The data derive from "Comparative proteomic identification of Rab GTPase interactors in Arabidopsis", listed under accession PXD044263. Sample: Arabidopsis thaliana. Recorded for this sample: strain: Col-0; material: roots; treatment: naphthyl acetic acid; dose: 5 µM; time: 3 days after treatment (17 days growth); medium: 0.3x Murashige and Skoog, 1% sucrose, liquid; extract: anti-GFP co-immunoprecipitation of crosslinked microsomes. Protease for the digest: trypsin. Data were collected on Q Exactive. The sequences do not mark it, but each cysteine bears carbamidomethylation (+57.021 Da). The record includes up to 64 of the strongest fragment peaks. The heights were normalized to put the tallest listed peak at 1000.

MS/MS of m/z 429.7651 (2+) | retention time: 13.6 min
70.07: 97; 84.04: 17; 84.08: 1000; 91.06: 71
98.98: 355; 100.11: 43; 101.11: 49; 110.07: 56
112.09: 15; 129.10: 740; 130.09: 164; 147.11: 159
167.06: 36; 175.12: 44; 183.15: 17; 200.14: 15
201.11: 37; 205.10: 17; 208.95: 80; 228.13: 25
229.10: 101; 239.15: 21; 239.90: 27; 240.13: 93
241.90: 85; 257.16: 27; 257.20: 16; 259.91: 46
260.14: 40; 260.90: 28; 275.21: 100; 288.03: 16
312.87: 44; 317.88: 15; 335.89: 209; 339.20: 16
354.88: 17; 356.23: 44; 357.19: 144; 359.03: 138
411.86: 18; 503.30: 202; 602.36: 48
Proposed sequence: KQVPMKK, near certain, 99%
Calculated mass: 857.5157 Da
Precursor error: -0.1 ppm
Share of listed intensity explained: 65%
Bonds covered: 4 of 6
Neutral mass: 857.516 Da
Order taken from the database: K1-Q2, P4-M5
Marked peaks:
m/z 70.07: Imm-P
m/z 84.04: Imm-Q-NH3
m/z 84.08: Imm-K-NH3
m/z 101.11: a1
m/z 129.10: y1-H2O
m/z 130.09: y1-NH3
m/z 147.11: y1
m/z 239.15: b2-H2O
m/z 240.13: b2-NH3
m/z 257.16: b2
m/z 257.20: y2-H2O
m/z 275.21: y2
m/z 339.20: b3-NH3
m/z 356.23: b3
m/z 357.19: internal-PMK
m/z 503.30: y4
m/z 602.36: y5